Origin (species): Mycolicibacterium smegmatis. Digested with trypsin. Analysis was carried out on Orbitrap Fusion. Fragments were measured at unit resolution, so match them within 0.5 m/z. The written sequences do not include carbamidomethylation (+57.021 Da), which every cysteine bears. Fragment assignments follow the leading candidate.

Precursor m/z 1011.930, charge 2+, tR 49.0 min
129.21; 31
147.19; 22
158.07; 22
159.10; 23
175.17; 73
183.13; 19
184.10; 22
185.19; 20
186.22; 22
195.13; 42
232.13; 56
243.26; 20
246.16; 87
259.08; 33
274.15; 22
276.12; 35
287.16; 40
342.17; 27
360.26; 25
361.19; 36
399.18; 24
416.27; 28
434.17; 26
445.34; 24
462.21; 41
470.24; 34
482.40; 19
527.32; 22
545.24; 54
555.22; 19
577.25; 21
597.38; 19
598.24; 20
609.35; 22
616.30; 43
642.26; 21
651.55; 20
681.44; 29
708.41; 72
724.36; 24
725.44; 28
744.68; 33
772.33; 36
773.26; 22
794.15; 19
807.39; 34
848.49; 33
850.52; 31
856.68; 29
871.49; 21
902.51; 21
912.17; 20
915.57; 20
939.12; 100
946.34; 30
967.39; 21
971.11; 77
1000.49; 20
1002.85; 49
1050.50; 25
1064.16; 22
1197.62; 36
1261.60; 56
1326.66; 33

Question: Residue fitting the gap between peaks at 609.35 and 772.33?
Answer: A residue mass of 163.06, that of tyrosine (Y), matches the observed gap of 162.98.

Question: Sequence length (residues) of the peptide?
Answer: Its length is 17 residues.

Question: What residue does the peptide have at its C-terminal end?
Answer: Arginine (R).

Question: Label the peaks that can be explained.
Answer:
y1: 175.17
y2: 246.16
y3: 361.19
y4: 462.21
y5: 609.35
y6: 772.33
y7: 871.49
y8: 1000.49
y10: 1261.60
b2: 276.12
b4: 434.17
y1-NH3: 158.07
b2-NH3: 259.08
b3-NH3: 360.26
b4-H2O: 416.27
b5-NH3: 545.24
b6-NH3: 616.30
prec-H2O^2: 1002.85
y6 isotope: 773.26

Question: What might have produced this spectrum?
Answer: QM(ox)TGQAEFNEVYM(ox)TDAR
Assignment confidence: confident

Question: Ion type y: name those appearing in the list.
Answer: y1, y2, y3, y4, y5, y6, y7, y8 and y10.